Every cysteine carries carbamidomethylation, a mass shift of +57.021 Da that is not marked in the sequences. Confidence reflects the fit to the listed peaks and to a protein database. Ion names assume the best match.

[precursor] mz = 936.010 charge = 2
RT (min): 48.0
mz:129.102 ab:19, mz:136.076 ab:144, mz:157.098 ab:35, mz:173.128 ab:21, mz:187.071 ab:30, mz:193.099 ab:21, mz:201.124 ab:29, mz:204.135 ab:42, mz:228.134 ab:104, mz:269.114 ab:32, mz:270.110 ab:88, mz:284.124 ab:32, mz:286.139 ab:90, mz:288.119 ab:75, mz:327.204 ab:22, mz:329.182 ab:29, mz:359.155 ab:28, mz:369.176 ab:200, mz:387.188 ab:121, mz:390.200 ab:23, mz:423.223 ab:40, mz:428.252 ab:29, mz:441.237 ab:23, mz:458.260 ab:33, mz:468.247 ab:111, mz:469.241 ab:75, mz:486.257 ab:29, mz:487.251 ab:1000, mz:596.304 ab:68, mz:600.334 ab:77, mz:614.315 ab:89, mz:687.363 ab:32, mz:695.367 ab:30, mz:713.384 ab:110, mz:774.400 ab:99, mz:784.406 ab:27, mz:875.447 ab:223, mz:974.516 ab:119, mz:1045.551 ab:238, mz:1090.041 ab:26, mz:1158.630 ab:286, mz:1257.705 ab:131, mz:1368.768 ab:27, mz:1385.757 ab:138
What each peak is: y2 +GK (204.14), y4 +GE (390.20), y5 +P (487.25), y6 +L (600.33), y7 +S (687.36), y8 +S (774.40), y9 +T (875.45), y10 +V (974.52), y11 +A (1045.55), y12 +I (1158.63), y13 +V (1257.71), y14 +Q (1385.76), b2 +VG (157.10), b3 +E (286.14), b4 +T (387.19), b5 +V (486.26), b6 +Q (614.32), b7 +V (713.38), y5-18 (469.24), b4-18 (369.18), b5-18 (468.25), b6-18 (596.30), b7-18 (695.37), a2 (129.10), a5 (458.26), int TV-28 (173.13), int GE (187.07), int TV (201.12), int VQ (228.13), int GET-18 (270.11), int PGE (284.12), int GET (288.12), int VQV (327.20), int TVQ (329.18), int TVQV (428.25)
Top candidate: VGETVQVIAVTSSLPGEGK (prob. 99%)
Modifications: none
Elemental formula: C81H139N21O29
Precursor neutral mass: 1870.005 Da

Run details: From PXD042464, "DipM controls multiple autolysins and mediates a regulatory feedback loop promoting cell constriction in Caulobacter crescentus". In terms of species, the sample is from Caulobacter vibrioides. Digestion of the proteins employed trypsin. Spectra were recorded on Q Exactive Plus using HCD fragmentation.